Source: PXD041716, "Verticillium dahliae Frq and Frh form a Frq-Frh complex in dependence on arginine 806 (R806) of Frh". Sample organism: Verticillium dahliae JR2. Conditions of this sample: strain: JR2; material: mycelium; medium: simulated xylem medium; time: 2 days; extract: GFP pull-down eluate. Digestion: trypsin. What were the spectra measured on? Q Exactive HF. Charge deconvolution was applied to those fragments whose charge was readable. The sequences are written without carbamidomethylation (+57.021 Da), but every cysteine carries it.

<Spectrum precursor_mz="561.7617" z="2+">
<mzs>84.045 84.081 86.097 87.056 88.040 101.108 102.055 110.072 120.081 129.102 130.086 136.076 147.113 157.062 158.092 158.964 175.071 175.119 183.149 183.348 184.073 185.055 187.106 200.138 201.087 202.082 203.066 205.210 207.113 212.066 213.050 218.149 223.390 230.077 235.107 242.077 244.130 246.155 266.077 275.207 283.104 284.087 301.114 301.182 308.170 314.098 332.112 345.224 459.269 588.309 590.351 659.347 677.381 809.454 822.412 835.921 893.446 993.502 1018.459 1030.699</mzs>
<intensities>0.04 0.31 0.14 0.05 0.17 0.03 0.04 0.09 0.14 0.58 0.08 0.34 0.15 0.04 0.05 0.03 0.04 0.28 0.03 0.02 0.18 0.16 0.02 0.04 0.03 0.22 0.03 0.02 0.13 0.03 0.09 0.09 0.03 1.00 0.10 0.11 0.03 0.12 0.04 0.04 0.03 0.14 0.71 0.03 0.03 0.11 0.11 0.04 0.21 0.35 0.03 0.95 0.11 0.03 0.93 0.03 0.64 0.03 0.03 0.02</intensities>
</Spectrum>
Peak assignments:
175.119  y1 +R
246.155  y2 +A
345.224  y3 +V
459.269  y4 +N
588.309  y5 +E
659.347  y6 +A
822.412  y7 +Y
893.446  y8 +A
230.077  b2 +ND
301.114  b3 +A
158.092  y1-NH3
212.066  b2-H2O
213.050  b2-NH3
283.104  b3-H2O
284.087  b3-NH3
87.056  a1
202.082  a2
201.087  internal AE
207.113  internal AY-CO
235.107  internal AY
84.045  E-H2O immonium
88.040  D immonium
102.055  E immonium
136.076  Y immonium
Match: NDAYAENVAR (secure, 99%)
PTMs: none; Theoretical neutral mass: 1121.5102 Da; Precursor error: -1.2 ppm; Measured neutral mass: 1121.509 Da; Residues the ladder does not order: N1-D2